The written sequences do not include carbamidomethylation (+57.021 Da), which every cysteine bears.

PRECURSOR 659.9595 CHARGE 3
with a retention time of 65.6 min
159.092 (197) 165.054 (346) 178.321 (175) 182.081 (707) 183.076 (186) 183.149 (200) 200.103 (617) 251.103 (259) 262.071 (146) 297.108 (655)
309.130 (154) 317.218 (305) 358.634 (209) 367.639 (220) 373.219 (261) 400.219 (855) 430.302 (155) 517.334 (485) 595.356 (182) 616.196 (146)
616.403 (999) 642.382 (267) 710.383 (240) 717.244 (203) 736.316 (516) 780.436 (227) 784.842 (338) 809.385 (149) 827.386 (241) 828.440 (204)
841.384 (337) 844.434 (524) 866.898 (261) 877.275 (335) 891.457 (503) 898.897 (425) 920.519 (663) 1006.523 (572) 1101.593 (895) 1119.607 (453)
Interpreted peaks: 182.081 [y1]; 297.108 [y2]; 891.457 [y7]; 1101.593 [y9]; 309.130 [b4]; 616.196 [b6]; 717.244 [b7]; 877.275 [b8]; 736.316 [b13^2+]; 784.842 [b14^2+]; 841.384 [b15^2+]; 898.897 [b16^2+]; 595.356 [internal PIIRD]
Ranked matches:
1. GGGHCM[+15.9949]TCPIIRDPIDY (0.99)
Modified residues: oxidation on M6 | Chemical formula: C82H128N24O27S3 | Calculated monoisotopic mass: 1976.8543 Da | Backbone bonds with an ion: 9 of 16 | Neutral mass: 1976.857 Da | Residues whose order the peaks leave open: G1-H4, C5-M6, P9-I10, I11-D13

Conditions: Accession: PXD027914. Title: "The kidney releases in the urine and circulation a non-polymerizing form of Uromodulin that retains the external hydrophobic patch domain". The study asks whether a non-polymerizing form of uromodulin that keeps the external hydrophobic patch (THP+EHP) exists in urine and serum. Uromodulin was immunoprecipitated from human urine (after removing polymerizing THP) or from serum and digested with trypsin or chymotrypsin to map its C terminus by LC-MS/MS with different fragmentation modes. Conditions of this sample: organism: Homo sapiens; method: Orbitrap Fusion Lumos, trypsin digest, EThcD. Digestion: trypsin. Fragment ions were generated by HCD.